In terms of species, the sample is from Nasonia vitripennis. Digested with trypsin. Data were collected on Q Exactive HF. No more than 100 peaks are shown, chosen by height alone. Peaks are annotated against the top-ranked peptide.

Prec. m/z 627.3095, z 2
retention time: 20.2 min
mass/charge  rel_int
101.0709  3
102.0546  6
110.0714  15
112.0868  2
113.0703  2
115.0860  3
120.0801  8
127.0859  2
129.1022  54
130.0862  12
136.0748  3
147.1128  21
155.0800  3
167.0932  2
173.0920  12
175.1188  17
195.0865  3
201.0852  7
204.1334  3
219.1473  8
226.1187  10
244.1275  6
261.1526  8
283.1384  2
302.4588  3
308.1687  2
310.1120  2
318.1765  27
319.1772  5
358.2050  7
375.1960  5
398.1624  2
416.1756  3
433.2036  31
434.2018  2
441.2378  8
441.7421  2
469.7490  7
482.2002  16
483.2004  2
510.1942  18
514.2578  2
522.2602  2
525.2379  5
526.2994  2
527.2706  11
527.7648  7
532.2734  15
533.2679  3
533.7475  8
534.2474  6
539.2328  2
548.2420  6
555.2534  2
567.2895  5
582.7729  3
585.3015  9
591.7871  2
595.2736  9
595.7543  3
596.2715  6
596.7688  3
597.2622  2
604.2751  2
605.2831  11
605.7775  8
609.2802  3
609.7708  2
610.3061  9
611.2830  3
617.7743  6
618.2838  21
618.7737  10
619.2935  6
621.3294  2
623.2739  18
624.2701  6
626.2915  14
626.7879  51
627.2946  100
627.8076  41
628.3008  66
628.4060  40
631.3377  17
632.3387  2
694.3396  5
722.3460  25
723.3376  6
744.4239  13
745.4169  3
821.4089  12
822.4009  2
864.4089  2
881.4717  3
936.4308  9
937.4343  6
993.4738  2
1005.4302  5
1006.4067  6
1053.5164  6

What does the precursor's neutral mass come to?
Neutral mass: 1252.604 Da; formula: (m/z − 1.00728) × 2.

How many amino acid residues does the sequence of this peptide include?
A total of 12 residues.

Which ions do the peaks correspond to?
147.11 is y1; 261.15 is y2; 318.18 is y3; 433.20 is y4; 532.27 is y5; 631.34 is y6; 744.42 is y7; 881.47 is y8; 441.24 is y8++; 469.75 is y9++; 1053.52 is y10; 527.27 is y10++; 591.79 is y11++; 201.09 is b2; 510.19 is b5; 623.27 is b6; 722.35 is b7; 821.41 is b8; 936.43 is b9; 993.47 is b10; 129.10 is y1-H2O; 130.09 is y1-NH3; 244.13 is y2-NH3; 416.18 is y4-NH3; 582.77 is y11-H2O++; 173.09 is a2; 482.20 is a5; 167.09 is internal-GH-CO; 195.09 is internal-GH; 308.17 is internal-GHL; 310.11 is internal-DGH; 102.05 is E immonium; 110.07 is H immonium; 319.18 is y3 isotope; 441.74 is y8++ isotope; 483.20 is a5 isotope; 632.34 is y6 isotope; 937.43 is b9 isotope

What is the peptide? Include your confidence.
AEDGHLVVN[Deamidated]GNK
Reliability: secure
Competing matches: none close

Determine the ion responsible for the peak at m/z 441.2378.
The m/z 441.2378 peak is y8++, meaning the last 8 residues (HLVVNGNK), charge 2+.

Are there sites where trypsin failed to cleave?
No missed sites.

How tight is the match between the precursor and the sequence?
That is an error of -0.3 ppm, since the calculated m/z is 627.3097.